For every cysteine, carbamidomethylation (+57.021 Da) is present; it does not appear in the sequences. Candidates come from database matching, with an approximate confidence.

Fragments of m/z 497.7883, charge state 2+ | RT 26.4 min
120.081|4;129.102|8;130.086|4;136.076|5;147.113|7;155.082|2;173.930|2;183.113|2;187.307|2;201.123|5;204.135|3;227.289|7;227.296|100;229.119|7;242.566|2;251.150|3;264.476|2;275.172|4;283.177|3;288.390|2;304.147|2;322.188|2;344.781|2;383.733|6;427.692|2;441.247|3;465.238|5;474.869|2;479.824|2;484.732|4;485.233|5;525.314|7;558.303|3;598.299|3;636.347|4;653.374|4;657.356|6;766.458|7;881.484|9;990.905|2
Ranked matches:
1) IDIQHLAGK [high]
Molecular formula: C44H75N13O13
Theoretical neutral mass: 993.5607 Da
Precursor mass error: +1.3 ppm
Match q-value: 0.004
Protein match: Apolipoprotein B-100 (APOB, P04114)
Neutral mass: 993.562 Da
Peptide ends: one end was not made by the enzyme
Order not fixed by the main ion series: H5-L6
Labelled peaks: 147.113 y1 | 204.135 y2 | 275.172 y3 | 525.314 y5 | 653.374 y6 | 766.458 y7 | 383.733 y7 2+ | 881.484 y8 | 441.247 y8 2+ | 229.119 b2 | 129.102 y1-H2O | 130.086 y1-NH3 | 636.347 y6-NH3 | 201.123 a2 | 322.188 int(HLA)

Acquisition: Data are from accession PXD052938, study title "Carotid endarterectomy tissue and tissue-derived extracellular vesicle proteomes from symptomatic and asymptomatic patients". Origin (species): Homo sapiens. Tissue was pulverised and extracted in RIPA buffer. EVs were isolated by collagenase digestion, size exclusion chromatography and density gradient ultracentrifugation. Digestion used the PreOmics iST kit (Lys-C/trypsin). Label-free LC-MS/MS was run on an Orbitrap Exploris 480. Digestion enzyme: trypsin. Acquired on Orbitrap Exploris 480 with HCD.